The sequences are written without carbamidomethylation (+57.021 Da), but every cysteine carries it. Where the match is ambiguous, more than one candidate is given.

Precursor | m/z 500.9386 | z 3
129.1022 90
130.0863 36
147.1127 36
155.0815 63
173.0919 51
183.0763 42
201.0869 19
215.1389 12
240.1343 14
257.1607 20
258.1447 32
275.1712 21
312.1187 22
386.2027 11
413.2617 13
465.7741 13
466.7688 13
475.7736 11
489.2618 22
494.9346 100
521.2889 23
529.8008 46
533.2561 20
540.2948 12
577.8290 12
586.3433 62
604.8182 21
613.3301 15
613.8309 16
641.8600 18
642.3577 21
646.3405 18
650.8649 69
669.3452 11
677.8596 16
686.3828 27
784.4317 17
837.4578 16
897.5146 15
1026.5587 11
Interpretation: EAEIQRKLEEQK (near certain)
Modifications: none | Chemical formula: C63H109N19O23 | Calculated monoisotopic mass: 1499.7944 Da | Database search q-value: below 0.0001 | Observed mass: 1499.794 Da | Stretches of unproven order: R6-K7
Peak identities: y1+ = 147.1127 | y2+ = 275.1712 | y4+ = 533.2561 | y5+ = 646.3405 | y7++ = 465.7741 | y8++ = 529.8008 | y9++ = 586.3433 | y10++ = 650.8649 | y11++ = 686.3828 | b2+ = 201.0869 | y1-H2O+ = 129.1022 | y1-NH3+ = 130.0863 | y2-H2O+ = 257.1607 | y2-NH3+ = 258.1447 | y3-H2O+ = 386.2027 | y8-NH3++ = 521.2889 | y9-NH3++ = 577.8290 | y10-H2O++ = 641.8600 | y10-NH3++ = 642.3577 | b2-H2O+ = 183.0763 | b3-H2O+ = 312.1187 | b7-H2O+ = 837.4578 | b8-H2O++ = 475.7736 | b9-H2O++ = 540.2948 | b10-H2O++ = 604.8182 | a2+ = 173.0919 | parent-H2O+++ = 494.9346 | int QRK = 413.2617

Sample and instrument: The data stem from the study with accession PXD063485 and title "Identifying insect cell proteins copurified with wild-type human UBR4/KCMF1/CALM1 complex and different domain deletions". The origin of the sample is Trichoplusia ni. Protease for the digest: trypsin. Recorded with HCD fragmentation (instrument: Orbitrap Exploris 480).